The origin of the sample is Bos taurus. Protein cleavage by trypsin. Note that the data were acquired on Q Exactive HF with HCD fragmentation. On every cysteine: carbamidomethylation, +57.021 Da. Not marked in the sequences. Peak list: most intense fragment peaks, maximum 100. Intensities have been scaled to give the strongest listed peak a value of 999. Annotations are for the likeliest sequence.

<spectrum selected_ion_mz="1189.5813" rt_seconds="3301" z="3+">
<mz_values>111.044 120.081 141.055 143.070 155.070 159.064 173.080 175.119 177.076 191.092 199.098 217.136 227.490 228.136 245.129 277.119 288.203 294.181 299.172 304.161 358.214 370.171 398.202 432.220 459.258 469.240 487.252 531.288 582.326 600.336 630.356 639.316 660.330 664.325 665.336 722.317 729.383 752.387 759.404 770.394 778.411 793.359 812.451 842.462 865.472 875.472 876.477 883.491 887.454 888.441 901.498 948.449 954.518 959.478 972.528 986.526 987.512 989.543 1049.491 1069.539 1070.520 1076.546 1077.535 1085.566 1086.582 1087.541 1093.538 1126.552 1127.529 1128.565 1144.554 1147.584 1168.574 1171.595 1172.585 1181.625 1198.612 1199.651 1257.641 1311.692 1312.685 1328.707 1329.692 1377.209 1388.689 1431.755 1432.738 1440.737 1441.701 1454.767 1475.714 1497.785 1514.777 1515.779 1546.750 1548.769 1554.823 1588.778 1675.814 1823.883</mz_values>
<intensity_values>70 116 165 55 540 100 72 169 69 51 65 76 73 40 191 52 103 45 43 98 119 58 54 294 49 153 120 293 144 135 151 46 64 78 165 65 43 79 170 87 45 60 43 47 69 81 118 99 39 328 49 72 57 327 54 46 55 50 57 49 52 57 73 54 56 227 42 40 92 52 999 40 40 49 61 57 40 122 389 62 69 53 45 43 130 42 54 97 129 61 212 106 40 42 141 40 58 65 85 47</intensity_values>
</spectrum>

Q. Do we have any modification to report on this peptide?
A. No.

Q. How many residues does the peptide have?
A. The peptide has 34 residues.

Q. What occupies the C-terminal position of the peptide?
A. Arginine (R).

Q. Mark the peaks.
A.
mz,ion
120.081,immonium F
175.119,y1+
228.136,int(NL)
277.119,int(FE)
299.172,int(LAN)
304.161,y2+
370.171,b5-H2O+
432.220,y3+
459.258,a6+
469.240,b6-H2O+
487.252,b6+
531.288,y4+
582.326,b7-H2O+
600.336,b7+
630.356,y5+
759.404,y6+
770.394,b9-H2O+
883.491,b10-H2O+
888.441,y7+
901.498,b10+
954.518,b11-H2O+
959.478,y8+
972.528,b11+
1069.539,b12-NH3+
1070.520,y9-NH3+
1086.582,b12+
1087.541,y9+
1126.552,y10-H2O+
1127.529,y10-NH3+
1144.554,y10+
1199.651,b13+
1257.641,y11+
1311.692,b14-NH3+
1312.685,b14-NH3+ isotope
1328.707,b14+
1388.689,y12+
1475.714,y13+
1514.777,b16+
1515.779,b16+ isotope
1546.750,y14+
1675.814,y15+

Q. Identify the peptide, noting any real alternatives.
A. ASGATVLSTLANLEGEETFEASMLGQAEEVVQER
Reliability: near certain

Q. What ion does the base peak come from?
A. That's y10+ at m/z 1144.554, in other words the last 10 residues (GQAEEVVQER), charge 1+.

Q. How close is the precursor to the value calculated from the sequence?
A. The computed m/z is 1189.5771; the error is therefore +3.6 ppm.

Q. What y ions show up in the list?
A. y1, y2, y3, y4, y5, y6, y7, y8, y9, y10, y11, y12, y13, y14 and y15.